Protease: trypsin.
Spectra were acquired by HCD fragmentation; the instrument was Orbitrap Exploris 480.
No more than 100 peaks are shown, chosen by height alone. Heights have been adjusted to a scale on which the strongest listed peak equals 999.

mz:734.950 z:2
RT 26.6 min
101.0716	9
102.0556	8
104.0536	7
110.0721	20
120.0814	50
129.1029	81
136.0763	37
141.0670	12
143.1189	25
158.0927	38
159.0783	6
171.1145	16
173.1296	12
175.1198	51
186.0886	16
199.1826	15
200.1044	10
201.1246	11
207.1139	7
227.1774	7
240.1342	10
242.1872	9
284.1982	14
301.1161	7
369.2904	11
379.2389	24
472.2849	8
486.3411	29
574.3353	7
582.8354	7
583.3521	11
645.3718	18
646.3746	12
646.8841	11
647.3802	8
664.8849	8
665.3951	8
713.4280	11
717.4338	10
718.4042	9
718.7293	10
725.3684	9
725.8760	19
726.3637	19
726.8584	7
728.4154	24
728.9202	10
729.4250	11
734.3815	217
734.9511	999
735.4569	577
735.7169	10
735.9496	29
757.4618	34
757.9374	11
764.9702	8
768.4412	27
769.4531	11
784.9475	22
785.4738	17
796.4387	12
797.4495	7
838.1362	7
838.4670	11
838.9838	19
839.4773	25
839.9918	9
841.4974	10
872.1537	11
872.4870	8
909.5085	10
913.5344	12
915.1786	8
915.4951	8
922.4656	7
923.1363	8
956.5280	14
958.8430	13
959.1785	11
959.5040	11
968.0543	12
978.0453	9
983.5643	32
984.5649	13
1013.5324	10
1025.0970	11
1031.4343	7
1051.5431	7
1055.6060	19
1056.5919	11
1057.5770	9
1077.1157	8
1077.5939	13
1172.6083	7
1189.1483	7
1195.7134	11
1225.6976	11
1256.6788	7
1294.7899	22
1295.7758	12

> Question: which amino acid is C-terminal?
Arginine [R].

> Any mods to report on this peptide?
Negative.

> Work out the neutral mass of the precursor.
1467.885 Da, obtained as 2 × (m/z − 1.00728).

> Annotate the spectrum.
y1 +R at 175.1198; y4 +IVV at 486.3411; y6 +RD at 757.4618; y6^2 at 379.2389; y7 +D at 872.4870; b2 +LL at 227.1774; b3 +G at 284.1982; b9 at 983.5643; b11 +IV at 1195.7134; b12 +V at 1294.7899; y1-NH3 at 158.0927; y5-H2O at 583.3521; y8-NH3 at 956.5280; y9-NH3 at 1055.6060; y11-NH3 at 1225.6976; a2 at 199.1826; p^2 at 734.9511; p^2 iso1 at 735.4569; b9 iso1 at 984.5649

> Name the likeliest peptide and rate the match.
LLGIVTDRDIVVR - high, 99%

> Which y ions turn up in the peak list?
y1, y4, y6 and y7.

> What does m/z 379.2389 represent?
The signal at m/z 379.2389 corresponds to y6^2, namely the last 6 residues (RDIVVR), charge 2+.

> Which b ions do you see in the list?
b2, b3, b9, b11 and b12.